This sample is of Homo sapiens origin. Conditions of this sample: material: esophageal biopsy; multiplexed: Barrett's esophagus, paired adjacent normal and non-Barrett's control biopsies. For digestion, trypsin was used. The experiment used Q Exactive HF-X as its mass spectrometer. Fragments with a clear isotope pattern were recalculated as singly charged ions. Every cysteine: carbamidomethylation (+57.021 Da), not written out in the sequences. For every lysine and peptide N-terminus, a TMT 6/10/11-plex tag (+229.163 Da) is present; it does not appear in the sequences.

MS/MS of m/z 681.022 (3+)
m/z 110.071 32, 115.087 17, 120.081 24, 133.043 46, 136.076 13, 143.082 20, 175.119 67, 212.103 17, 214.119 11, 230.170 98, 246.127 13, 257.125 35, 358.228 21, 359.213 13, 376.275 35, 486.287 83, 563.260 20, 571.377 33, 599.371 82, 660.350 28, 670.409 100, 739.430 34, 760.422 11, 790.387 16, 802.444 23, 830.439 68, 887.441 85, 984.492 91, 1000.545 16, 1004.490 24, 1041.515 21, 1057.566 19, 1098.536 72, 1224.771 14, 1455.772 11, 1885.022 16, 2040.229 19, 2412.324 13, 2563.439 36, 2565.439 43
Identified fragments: imm. C(cam) (133.043), y1 (175.119), int(PN) (212.103), tag ion (230.170), b1 (358.228), b2 (486.287), y4 (563.260), a3 (571.377), b3 (599.371), b4 (670.409), y6 (790.387), a5 (802.444), b5 (830.439), y7 (887.441), y8 (984.492), b7 (1000.545), y9 (1041.515), b8 (1057.566), y10 (1098.536)
Potential peptides:
- QQIACIGGPPNICLDR	0.99
PTMs: only the fixed ones | Elemental formula: C83[13C]4H146N25[15N]O26S2 | Calculated monoisotopic mass: 2040.0448 Da | Matched intensity: 68% | Bonds covered: 12 of 15 | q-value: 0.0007 | Measured neutral mass: 2040.044 Da | Order not fixed by the main ion series: N11-I12, C13-D15